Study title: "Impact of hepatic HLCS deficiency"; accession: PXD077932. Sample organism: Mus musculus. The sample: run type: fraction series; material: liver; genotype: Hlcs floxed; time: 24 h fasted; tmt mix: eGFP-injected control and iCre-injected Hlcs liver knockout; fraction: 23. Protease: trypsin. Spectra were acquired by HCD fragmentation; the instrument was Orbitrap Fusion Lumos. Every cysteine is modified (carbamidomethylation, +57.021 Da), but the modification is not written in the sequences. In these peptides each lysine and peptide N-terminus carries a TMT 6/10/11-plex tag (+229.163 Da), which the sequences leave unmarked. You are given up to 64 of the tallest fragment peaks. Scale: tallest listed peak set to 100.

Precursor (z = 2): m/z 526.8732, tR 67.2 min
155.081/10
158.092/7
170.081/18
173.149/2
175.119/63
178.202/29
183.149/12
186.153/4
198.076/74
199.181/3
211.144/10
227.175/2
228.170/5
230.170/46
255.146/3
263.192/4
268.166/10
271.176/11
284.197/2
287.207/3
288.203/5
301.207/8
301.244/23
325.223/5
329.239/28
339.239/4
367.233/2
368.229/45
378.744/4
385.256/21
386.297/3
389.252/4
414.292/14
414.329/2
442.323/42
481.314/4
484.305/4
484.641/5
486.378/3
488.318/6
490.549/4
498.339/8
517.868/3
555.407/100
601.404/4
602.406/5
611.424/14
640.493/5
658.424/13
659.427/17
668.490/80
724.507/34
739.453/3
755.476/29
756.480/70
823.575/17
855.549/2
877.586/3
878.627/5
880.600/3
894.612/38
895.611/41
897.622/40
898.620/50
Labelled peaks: 158.09 is y1-NH3, 175.12 is y1, 183.15 is internal LP-CO, 199.18 is internal IL-CO, 211.14 is internal LP, 227.18 is internal IL, 230.17 is whole tag, 255.15 is y2-NH3, 301.24 is a1, 329.24 is b1, 368.23 is y3-NH3, 385.26 is y3, 414.33 is a2, 442.32 is b2, 481.31 is y4-NH3, 498.34 is y4, 517.87 is p-H2O²⁺, 555.41 is b3, 611.42 is y5, 640.49 is a4, 668.49 is b4, 724.51 is y6, 878.63 is b6
Sequence: VILLLPR
How sure: tentative, 40%
Other candidates: VLLLLPR, tentative, 40%; VILLPLR, doubtful, 15%
Measured neutral mass: 1051.732 Da